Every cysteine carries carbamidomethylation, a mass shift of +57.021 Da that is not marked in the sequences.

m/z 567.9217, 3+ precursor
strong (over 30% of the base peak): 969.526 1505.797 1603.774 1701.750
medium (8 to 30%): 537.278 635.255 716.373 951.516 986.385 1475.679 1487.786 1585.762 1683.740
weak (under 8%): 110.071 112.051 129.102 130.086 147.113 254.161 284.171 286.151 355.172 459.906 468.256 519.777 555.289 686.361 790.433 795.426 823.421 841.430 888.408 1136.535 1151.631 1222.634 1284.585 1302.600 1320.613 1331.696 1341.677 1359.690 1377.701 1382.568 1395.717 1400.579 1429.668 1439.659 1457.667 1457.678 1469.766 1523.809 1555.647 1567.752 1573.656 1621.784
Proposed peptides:
- RES(ph)LS(ph)PRPFSTHK - firm
Chemical formula: C67H110N22O26P2
Theoretical neutral mass: 1700.7437 Da
Error: -0.2 ppm
Cleavages seen: 6 of 12
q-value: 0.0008
Ion assignments:
y1	147.113
y2	284.171
y6	716.373
y8	969.526
y9	1136.535
b2	286.151
b7	986.385
b12	1555.647
y1-H2O	129.102
y1-NH3	130.086
y8-H2O	951.516
y9-H3PO4²⁺	519.777
y10-H3PO4	1151.631
b3-H3PO4	355.172
b4-H3PO4	468.256
b5-H3PO4	635.255
b7-H3PO4	888.408
b11-H3PO4	1320.613
b11-H2O	1400.579
b12-H3PO4	1457.667
p	1701.750
int PRPFST	686.361
H immonium	110.071

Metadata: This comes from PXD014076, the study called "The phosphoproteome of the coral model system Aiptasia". The sample was taken from Exaiptasia diaphana. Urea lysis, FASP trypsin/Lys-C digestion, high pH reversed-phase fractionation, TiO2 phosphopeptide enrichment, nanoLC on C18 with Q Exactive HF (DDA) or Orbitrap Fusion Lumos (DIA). Experimental condition: material: whole anemones; extract: TiO2 phosphopeptide enrichment after high pH fractionation. The peptides come from proteins digested with trypsin. Where isotope peaks gave a fragment's charge, it was converted to its singly charged m/z.